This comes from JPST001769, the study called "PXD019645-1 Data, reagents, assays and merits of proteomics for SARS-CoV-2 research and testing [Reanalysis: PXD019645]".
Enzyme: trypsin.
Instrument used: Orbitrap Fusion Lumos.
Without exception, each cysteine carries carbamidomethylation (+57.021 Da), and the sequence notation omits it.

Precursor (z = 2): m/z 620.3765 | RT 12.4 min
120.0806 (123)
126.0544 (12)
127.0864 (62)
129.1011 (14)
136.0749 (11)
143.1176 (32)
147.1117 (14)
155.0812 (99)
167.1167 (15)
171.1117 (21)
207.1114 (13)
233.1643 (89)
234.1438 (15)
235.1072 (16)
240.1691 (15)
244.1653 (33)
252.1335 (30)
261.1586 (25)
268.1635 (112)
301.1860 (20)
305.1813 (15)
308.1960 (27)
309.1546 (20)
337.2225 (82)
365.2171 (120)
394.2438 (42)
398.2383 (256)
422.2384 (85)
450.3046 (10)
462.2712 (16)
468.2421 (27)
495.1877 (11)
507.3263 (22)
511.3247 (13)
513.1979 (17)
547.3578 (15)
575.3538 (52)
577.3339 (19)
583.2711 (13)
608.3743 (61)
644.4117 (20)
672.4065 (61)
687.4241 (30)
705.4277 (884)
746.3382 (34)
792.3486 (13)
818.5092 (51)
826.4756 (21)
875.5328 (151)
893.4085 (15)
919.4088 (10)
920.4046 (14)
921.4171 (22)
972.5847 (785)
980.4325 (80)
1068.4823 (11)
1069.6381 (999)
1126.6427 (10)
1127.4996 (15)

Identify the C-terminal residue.
Lysine (K).

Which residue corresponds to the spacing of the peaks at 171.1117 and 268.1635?
The interval measures 97.0518 and matches proline (P), residue mass 97.0528.

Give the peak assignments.
- y11, 1069.64
- y7, 705.43
- y10, 972.58
- y4, 398.24
- y9, 875.53
- b4, 365.22
- b3, 268.16
- internal-GP, 155.08
- b5, 422.24
- a4, 337.22
- internal-GP-CO, 127.09
- y6, 608.37
- internal-PGLPPL, 575.35
- y8, 818.51
- a5, 394.24
- y2, 244.17
- a2, 143.12
- internal-GPP, 252.13
- internal-LPP, 308.20
- b2, 171.11
- internal-GPPG, 309.15
- y3, 301.19
- internal-PPGLP, 462.27
- a3, 240.17
- y1, 147.11
- y1-H2O, 129.10
- y5, 511.32

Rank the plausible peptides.
LGPPGLPPLPGPK
Probability: 99%
Next best: -

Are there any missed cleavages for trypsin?
Zero.

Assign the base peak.
m/z 1069.6381 = y11; the last 11 residues (PPGLPPLPGPK), charge 1+.

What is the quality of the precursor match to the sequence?
The mass error is -0.2 ppm, as the calculated m/z is 620.3766.